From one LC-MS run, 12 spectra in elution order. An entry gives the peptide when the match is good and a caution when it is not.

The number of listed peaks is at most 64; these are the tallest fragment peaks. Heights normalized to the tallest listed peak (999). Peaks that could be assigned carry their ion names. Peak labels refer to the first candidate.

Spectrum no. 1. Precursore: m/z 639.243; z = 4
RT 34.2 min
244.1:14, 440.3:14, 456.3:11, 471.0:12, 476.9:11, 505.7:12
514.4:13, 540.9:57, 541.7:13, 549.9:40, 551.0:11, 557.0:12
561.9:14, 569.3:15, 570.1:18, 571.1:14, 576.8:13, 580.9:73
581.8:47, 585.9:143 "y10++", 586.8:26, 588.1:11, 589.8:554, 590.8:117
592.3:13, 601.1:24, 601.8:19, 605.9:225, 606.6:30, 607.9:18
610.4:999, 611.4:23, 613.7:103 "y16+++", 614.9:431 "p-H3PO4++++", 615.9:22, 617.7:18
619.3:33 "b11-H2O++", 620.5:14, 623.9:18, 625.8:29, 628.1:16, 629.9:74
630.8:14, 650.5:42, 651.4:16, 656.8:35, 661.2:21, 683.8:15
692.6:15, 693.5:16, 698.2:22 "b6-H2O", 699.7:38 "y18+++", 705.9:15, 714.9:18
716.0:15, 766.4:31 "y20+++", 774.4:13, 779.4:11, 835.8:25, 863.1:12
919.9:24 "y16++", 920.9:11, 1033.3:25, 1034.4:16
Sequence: EKAEEEGGS[Phospho]EEEGSDRS[Phospho]PQESK
Match confidence: 60%
Runners-up: EKAEEEGGS[Phospho]EEEGSDRSPQES[Phospho]K 25%; EKAEEEGGS[Phospho]EEEGS[Phospho]DRSPQESK 5%
Precursor neutral mass: 2552.943 Da

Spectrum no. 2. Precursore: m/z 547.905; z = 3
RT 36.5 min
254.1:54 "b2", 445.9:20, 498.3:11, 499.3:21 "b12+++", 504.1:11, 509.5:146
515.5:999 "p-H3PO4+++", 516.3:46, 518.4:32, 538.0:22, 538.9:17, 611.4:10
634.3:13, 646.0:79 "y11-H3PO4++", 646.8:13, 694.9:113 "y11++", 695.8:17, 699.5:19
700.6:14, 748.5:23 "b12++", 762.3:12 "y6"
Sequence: RPS[Phospho]ESDKEEELDK
Match confidence: 50%
Runners-up: RPSES[Phospho]DKEEELDK 45%
Precursor neutral mass: 1640.693 Da

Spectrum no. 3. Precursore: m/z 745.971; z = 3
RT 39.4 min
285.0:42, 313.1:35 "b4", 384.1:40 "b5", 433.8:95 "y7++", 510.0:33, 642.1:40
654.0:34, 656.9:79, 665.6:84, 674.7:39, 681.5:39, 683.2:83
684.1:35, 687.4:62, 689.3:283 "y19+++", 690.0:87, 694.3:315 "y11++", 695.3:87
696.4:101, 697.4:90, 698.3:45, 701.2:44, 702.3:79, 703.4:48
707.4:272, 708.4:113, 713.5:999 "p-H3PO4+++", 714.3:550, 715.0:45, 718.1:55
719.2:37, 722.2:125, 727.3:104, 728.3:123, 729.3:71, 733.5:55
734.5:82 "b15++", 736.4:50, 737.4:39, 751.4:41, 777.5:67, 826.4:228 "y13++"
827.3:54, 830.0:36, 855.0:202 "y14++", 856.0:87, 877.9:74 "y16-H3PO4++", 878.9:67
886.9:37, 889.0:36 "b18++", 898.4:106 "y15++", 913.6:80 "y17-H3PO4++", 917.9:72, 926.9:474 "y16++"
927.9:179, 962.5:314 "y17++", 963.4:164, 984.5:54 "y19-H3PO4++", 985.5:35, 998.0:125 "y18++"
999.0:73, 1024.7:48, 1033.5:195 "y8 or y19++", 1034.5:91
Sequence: VAAAAGSGPS[Phospho]PPC[Carbamidomethyl]S[Phospho]PGHDRER
Match confidence: 98%
Runners-up: none in contention
Modifications: phosphorylation on S10, carbamidomethylation on C13 and phosphorylation on S14
Calculated mass: 2234.8929 Da
Share of listed intensity explained: 49%
Precursor neutral mass: 2234.891 Da

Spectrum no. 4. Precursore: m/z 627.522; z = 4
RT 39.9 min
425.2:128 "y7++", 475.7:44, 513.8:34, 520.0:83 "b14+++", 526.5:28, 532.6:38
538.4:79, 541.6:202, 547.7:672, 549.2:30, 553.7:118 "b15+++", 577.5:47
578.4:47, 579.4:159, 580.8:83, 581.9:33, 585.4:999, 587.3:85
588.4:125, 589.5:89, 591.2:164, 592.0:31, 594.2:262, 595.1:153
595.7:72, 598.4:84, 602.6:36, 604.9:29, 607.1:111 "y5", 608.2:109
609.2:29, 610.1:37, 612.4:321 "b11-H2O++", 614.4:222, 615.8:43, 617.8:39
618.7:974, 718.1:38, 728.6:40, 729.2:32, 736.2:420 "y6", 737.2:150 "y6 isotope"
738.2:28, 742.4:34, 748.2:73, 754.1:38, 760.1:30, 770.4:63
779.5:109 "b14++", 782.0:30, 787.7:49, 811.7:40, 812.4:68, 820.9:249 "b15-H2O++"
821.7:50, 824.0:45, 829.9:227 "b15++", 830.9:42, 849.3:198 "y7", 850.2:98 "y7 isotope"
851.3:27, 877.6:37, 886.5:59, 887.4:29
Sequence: KNDGVKESSES[Phospho]TNTTIEDEDTK
Match confidence: 30%
Runners-up: KNDGVKESS[Phospho]ESTNTTIEDEDTK 20%; KNDGVKES[Phospho]SESTNTTIEDEDTK 20%; KNDGVKESSEST[Phospho]NTTIEDEDTK 15%
Precursor neutral mass: 2506.059 Da

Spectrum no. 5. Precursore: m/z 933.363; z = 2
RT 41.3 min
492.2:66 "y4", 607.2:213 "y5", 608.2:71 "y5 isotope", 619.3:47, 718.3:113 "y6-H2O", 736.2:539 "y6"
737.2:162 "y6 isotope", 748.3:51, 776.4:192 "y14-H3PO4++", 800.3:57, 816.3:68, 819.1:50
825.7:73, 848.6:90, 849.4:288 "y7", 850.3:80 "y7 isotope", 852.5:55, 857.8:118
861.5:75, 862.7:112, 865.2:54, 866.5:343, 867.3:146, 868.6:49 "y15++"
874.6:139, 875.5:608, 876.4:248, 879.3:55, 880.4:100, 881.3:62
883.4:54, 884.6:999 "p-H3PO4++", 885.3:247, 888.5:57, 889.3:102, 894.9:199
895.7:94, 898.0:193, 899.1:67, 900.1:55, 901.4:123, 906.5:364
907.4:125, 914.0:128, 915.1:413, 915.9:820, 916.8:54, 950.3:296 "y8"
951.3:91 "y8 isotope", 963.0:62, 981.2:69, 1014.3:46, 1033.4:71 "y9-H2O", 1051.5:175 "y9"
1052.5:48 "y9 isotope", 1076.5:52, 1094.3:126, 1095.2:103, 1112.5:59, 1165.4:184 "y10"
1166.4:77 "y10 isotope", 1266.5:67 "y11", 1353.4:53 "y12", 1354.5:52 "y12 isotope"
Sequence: ESS[Phospho]ESTNTTIEDEDTK
Match confidence: 70%
Runners-up: ESSES[Phospho]TNTTIEDEDTK 15%; ES[Phospho]SESTNTTIEDEDTK 10%
Precursor neutral mass: 1864.711 Da

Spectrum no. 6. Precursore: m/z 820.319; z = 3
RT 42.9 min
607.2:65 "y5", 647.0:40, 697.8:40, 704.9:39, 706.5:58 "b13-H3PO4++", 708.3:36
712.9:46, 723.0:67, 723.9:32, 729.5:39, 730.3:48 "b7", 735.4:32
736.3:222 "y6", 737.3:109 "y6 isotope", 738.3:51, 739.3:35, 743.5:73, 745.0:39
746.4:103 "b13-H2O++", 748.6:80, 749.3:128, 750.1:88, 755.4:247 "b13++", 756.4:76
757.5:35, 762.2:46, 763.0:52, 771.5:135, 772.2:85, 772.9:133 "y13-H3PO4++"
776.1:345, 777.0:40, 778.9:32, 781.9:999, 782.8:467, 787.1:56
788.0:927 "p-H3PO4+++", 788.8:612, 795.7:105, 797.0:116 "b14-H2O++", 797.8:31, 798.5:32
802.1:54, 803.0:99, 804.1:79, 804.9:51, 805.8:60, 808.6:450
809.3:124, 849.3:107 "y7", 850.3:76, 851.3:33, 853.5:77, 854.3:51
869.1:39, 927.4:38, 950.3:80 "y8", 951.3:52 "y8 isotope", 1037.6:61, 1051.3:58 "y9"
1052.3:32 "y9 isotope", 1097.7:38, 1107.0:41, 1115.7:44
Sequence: NDGVKESSES[Phospho]T[Phospho]NTTIEDEDTK
Match confidence: 40%
Runners-up: NDGVKESS[Phospho]ES[Phospho]TNTTIEDEDTK 20%; NDGVKESS[Phospho]EST[Phospho]NTTIEDEDTK 10%; NDGVKES[Phospho]SES[Phospho]TNTTIEDEDTK 5%
Precursor neutral mass: 2457.935 Da

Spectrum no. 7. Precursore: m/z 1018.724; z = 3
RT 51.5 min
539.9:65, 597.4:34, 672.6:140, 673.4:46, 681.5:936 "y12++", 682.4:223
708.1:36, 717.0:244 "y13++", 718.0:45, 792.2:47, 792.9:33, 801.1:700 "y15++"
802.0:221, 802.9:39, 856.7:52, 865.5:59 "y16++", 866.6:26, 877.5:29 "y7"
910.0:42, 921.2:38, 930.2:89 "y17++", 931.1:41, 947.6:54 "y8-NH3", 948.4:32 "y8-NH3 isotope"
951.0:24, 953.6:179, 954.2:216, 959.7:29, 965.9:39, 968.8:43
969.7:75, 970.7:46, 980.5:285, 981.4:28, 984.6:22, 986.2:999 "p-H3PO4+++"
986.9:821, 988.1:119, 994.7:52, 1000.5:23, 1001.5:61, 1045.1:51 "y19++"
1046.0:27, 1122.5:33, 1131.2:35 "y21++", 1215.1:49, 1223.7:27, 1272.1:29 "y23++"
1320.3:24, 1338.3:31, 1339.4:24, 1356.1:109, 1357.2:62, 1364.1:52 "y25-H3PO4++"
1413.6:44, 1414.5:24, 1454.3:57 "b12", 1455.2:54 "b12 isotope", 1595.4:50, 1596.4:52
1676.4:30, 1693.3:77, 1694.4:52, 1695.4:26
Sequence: TQS[Phospho]DDS[Phospho]GDDDEEPAAPADNSELHHTLK
Match confidence: 65%
Runners-up: T[Phospho]QSDDS[Phospho]GDDDEEPAAPADNSELHHTLK 15%; T[Phospho]QS[Phospho]DDSGDDDEEPAAPADNSELHHTLK 5%
Precursor neutral mass: 3053.150 Da

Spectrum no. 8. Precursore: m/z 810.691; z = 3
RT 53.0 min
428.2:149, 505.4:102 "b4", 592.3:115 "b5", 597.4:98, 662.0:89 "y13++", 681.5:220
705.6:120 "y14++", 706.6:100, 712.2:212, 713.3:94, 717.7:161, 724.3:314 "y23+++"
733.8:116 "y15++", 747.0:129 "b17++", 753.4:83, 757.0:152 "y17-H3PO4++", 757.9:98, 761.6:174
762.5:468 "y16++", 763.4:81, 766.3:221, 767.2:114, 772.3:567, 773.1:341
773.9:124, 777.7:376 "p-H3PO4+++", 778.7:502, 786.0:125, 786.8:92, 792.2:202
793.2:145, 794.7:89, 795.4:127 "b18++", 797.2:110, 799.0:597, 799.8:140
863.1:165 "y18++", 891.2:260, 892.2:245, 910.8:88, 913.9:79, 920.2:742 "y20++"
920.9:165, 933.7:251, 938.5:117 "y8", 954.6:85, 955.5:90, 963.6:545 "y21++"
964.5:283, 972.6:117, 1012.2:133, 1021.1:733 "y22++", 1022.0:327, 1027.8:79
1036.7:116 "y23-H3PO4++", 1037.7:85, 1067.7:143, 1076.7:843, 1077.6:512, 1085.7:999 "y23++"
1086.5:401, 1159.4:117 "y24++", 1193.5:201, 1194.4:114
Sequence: LFEDSGGNSGGSGGGGRPTLSS[Phospho]PEK
Match confidence: 65%
Runners-up: LFEDSGGNSGGSGGGGRPTLS[Phospho]SPEK 25%; LFEDSGGNSGGSGGGGRPT[Phospho]LSSPEK 5%
Precursor neutral mass: 2429.051 Da

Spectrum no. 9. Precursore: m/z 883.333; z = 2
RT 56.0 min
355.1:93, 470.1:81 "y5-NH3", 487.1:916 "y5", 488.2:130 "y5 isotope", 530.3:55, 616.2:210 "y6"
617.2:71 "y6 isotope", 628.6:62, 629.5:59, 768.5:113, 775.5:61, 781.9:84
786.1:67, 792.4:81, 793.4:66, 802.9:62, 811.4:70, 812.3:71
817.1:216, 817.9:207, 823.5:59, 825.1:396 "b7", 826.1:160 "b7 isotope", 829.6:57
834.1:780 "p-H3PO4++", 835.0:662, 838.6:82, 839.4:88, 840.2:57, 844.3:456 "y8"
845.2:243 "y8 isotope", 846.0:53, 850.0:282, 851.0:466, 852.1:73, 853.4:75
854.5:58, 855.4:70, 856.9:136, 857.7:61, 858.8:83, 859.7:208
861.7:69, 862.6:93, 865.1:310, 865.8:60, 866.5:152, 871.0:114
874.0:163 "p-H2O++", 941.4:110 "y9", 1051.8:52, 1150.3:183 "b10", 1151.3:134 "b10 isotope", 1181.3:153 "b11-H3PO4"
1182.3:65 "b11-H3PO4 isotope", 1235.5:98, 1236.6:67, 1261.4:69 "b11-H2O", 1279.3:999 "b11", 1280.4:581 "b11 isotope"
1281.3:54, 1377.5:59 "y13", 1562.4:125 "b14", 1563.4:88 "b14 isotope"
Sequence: EC[Carbamidomethyl]VGS[Phospho]PDPDLEPGEAN
Match confidence: 90%
Runners-up: none in contention
Modifications: carbamidomethylation on C2 and phosphorylation on S5
Calculated mass: 1764.6550 Da
Share of listed intensity explained: 55%
Precursor neutral mass: 1764.651 Da

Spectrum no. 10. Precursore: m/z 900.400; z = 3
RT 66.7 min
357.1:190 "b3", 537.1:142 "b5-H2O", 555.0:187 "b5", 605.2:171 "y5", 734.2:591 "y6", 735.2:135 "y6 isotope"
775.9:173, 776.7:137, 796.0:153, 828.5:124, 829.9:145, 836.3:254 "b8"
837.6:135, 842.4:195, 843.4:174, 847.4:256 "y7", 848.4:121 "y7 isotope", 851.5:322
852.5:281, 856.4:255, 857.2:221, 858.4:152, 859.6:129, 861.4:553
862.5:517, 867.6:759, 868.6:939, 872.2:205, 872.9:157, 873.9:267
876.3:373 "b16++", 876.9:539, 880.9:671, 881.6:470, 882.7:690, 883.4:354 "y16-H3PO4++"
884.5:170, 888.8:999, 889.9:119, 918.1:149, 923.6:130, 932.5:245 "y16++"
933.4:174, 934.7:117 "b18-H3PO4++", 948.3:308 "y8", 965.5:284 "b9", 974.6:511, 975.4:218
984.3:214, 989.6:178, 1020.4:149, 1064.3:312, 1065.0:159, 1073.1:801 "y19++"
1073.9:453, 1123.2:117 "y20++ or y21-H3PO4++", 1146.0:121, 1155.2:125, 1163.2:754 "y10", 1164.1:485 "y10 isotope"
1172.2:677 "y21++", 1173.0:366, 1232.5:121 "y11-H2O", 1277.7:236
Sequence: ENIPTPALES[Phospho]TESSNTTIEDEDVK
Match confidence: 45%
Runners-up: ENIPTPALEST[Phospho]ESSNTTIEDEDVK 15%; ENIPTPALESTES[Phospho]SNTTIEDEDVK 15%; ENIPTPALESTESS[Phospho]NTTIEDEDVK 10%
Precursor neutral mass: 2698.178 Da

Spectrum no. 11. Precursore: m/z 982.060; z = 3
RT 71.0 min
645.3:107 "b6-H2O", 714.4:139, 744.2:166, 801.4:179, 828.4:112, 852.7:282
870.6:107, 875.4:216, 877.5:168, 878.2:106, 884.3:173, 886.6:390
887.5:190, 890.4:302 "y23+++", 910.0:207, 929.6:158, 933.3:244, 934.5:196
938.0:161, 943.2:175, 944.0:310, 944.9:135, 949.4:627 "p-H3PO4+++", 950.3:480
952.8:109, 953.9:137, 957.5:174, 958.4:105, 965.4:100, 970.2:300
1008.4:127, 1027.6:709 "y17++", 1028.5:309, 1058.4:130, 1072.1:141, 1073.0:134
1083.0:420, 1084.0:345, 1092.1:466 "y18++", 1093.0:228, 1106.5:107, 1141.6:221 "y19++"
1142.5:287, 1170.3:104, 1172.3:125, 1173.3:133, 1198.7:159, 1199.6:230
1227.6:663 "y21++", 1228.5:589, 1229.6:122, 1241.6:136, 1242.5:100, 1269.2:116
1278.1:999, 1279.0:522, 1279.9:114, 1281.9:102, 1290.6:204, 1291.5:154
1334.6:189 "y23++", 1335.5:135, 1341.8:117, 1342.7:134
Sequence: EFITGDVEPTDAESAWHS[Phospho]ENEEEDK
Match confidence: 45%
Runners-up: EFITGDVEPTDAES[Phospho]AWHSENEEEDK 40%; EFITGDVEPT[Phospho]DAESAWHSENEEEDK 10%
Precursor neutral mass: 2943.158 Da

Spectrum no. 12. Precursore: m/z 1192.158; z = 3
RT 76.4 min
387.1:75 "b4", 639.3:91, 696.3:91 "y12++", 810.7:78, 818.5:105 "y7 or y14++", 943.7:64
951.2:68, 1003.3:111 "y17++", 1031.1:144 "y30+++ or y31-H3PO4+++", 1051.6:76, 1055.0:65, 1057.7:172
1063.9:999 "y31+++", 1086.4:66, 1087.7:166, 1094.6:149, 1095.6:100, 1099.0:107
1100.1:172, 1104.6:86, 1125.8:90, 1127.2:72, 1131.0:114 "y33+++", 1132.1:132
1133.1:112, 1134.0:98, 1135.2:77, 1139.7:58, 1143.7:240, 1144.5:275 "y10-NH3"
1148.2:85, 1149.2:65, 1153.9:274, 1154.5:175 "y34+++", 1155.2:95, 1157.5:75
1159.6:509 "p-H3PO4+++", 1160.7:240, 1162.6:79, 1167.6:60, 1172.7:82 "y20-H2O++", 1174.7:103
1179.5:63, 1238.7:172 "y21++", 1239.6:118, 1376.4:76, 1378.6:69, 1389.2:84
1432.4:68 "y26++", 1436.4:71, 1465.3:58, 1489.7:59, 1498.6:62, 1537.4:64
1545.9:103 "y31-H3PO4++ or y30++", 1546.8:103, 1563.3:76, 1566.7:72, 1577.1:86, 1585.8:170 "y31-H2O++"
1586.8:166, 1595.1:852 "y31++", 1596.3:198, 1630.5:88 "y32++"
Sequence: [Acetyl]-AAMAPGGGGSGSGVNPFLS[Phospho]DSDEDDDEVAATEDRR
Match confidence: 55%
Runners-up: [Acetyl]-AAMAPGGGGSGSGVNPFLSDS[Phospho]DEDDDEVAATEDRR 30%
Precursor neutral mass: 3573.452 Da

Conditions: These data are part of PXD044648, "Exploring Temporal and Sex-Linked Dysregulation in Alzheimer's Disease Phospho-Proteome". Sample source (organism): Mus musculus. Conditions of this sample: material: hippocampus; time: 9 months of age; extract: TiO2-enriched phosphopeptides. The digesting enzyme was trypsin. Fragmentation was carried out by CID, with LTQ Orbitrap Elite as the instrument. Fragment m/z values are accurate only to about 0.5.